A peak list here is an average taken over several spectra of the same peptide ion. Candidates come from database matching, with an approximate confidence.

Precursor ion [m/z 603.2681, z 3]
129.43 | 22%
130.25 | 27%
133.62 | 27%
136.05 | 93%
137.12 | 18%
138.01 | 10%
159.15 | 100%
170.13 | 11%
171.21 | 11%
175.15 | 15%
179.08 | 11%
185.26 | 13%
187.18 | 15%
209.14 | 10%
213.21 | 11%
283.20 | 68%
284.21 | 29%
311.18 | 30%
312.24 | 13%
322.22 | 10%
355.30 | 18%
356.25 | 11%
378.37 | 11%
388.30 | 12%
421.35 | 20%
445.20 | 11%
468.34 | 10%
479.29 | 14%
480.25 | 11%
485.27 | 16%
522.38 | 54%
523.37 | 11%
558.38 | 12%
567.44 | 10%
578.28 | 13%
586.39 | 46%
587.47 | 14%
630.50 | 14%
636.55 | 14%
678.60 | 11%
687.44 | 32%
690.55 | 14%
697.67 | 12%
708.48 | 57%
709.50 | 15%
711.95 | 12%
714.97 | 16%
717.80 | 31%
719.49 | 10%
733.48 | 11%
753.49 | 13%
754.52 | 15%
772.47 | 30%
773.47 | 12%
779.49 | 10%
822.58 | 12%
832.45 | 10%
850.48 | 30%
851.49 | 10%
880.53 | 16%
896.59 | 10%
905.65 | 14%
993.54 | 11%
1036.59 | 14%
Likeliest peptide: YSHGIEYWWTYM(ox)R - high, 99%
PTMs: oxidation on M12; Molecular formula: C86H110N20O22S; Matched intensity: 37%
Peak identities:
mz,ion
136.05,imm Y
159.15,imm W
175.15,y1
322.22,y2
388.30,b3
445.20,b4
485.27,y3
558.38,b5
586.39,y4
587.47,y4 M+1
687.44,b6
772.47,y5
773.47,y5 M+1
779.49,y11++
832.45,b7-H2O
850.48,b7
851.49,b7 M+1
1036.59,b8

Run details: Species: Zea mays. The technique used to fragment the peptides was HCD. Fragment tolerance: 0.5 m/z.